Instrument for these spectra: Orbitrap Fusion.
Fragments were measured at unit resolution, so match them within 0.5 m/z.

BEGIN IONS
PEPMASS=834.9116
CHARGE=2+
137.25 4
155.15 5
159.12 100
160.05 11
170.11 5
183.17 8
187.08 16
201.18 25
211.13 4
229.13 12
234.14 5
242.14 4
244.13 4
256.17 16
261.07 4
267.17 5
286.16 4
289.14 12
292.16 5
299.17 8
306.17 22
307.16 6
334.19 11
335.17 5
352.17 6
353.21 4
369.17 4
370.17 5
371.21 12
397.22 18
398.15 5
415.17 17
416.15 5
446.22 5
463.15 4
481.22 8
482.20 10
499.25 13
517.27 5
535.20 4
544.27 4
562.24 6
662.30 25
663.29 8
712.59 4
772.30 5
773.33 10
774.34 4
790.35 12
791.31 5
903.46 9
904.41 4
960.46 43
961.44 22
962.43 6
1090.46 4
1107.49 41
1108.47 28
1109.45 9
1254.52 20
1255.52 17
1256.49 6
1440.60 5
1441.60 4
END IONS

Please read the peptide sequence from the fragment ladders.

The precursor at m/z 834.9116 with charge 2+ has a neutral mass of 1667.809 Da.

y ions in order from the C-terminus, measured from water plus a proton (19.018):
y ion 155.15: +136.13 = residues not identified by this step
y ion 256.17: +101.02 = T
y ion 371.21: +115.04 = D
y ion 499.25: +128.04 = K/Q
y ion 662.30: +163.05 = Y
y ion 790.35: +128.05 = K/Q
y ion 903.46: +113.11 = L/I
y ion 960.46: +57.00 = G
y ion 1107.49: +147.03 = F
y ion 1254.52: +147.03 = F
y ion 1440.60: +186.08 = W
Last y ion to MH+: 228.22 = possibly D + L/I, or E + V, or M + P, or N + N

Starting from a proton (1.007), the b series reads from the N-terminus:
b2 229.13: +228.12 = possibly D + L/I, or E + V, or M + P, or N + N
b3 415.17: +186.04 = W
b4 562.24: +147.07 = F

That gives {228.12}WFFGL(K/Q)Y(K/Q)DT{136.13}; these steps do not settle the rest. L is written for L/I.

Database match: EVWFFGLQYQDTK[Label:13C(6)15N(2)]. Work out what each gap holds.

228.12 Da is EV, whose residues add up to 228.111.
136.13 Da is K[Label:13C(6)15N(2)], whose residues add up to 136.109.
Peptide mass: 1667.808 Da (calculated).

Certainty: 99%
Peak identities: 155.15: y(1) | 159.12: immonium W | 201.18: a(2) | 211.13: b(2)-H2O | 229.13: b(2) | 256.17: y(2) | 371.21: y(3) | 397.22: b(3)-H2O | 415.17: b(3) | 416.15: b(3) 13C | 481.22: y(4)-H2O or y(8)++ | 482.20: y(4)-NH3 | 499.25: y(4) | 544.27: b(4)-H2O | 562.24: b(4) | 662.30: y(5) | 663.29: y(5) 13C | 772.30: y(6)-H2O | 773.33: y(6)-NH3 | 774.34: y(6)-NH3 13C | 790.35: y(6) | 791.31: y(6) 13C | 903.46: y(7) | 904.41: y(7) 13C | 960.46: y(8) | 961.44: y(8) 13C | 1090.46: y(9)-NH3 | 1107.49: y(9) | 1108.47: y(9) 13C | 1254.52: y(10) | 1255.52: y(10) 13C | 1440.60: y(11) | 1441.60: y(11) 13C